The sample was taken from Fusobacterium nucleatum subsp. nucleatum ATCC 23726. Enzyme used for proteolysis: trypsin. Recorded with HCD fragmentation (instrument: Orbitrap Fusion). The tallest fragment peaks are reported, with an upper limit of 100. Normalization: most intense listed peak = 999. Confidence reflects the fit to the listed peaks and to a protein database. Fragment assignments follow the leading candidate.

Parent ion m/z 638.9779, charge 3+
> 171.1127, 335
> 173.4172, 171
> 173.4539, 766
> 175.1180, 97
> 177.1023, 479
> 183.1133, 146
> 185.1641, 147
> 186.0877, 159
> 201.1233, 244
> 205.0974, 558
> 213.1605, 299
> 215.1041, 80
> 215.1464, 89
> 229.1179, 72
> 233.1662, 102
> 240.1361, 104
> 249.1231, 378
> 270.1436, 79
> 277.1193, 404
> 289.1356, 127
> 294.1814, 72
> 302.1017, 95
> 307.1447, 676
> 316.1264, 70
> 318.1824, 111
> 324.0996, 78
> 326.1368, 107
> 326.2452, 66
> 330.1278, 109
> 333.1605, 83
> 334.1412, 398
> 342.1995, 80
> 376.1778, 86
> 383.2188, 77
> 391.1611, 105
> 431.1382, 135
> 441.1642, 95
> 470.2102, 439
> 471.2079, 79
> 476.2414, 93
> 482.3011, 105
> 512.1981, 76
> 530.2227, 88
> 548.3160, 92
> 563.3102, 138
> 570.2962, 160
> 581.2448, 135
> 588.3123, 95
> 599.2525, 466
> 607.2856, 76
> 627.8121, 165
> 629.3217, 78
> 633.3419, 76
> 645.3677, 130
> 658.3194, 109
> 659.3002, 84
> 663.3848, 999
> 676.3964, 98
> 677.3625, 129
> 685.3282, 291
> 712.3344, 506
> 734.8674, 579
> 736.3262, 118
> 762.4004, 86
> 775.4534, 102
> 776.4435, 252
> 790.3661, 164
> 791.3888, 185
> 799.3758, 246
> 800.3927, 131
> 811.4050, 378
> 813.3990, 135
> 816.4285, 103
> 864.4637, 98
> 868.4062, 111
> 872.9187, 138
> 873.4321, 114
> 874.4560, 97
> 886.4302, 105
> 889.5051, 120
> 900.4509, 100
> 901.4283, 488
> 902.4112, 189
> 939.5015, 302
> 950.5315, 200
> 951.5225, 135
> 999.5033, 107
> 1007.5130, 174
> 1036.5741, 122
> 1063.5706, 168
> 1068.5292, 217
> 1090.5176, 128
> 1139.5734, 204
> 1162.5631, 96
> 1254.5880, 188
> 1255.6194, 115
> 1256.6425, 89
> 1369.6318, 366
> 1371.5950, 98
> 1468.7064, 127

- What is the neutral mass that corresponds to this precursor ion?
  1913.912 Da = 3 × (m/z − 1.00728).

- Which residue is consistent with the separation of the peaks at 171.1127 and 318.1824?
  A difference of 147.0697 is observed; it matches phenylalanine (F), residue mass 147.0684.

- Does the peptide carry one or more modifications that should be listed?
  Yes, namely carbamidomethylation on C15.

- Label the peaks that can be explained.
  307.14 = y2 +C[+57.0215]K, 470.21 = y3 +Y, 599.25 = y4 +E, 712.33 = y5 +I, 811.41 = y6 +V, 939.50 = y7 +K, 1068.53 = y8 +E, 1139.57 = y9 +A, 570.30 = y9^2, 1254.59 = y10 +D, 627.81 = y10^2, 1369.63 = y11 +D, 685.33 = y11^2, 1468.71 = y12 +V, 734.87 = y12^2, 799.38 = y13^2 +E, 872.92 = y14^2 +F, 901.43 = y15^2 +G, 171.11 = b2 +LG, 318.18 = b3 +F, 289.14 = y2-H2O, 581.24 = y4-H2O, 790.37 = y13-H2O^2, 302.10 = internal DDA, 334.14 = internal GFE

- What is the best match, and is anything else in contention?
  LGFEVDDAEKVIEYC[+57.0215]K
Certainty: 99%
Other candidates: none

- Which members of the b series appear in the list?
  b2 and b3.

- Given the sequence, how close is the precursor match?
  m/z calculated: 638.9766. Resulting error: +2.0 ppm.

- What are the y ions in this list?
  y2, y3, y4, y5, y6, y7, y8, y9, y10, y11, y12, y13, y14 and y15.

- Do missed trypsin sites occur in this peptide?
  1, on the C-terminal side of K10.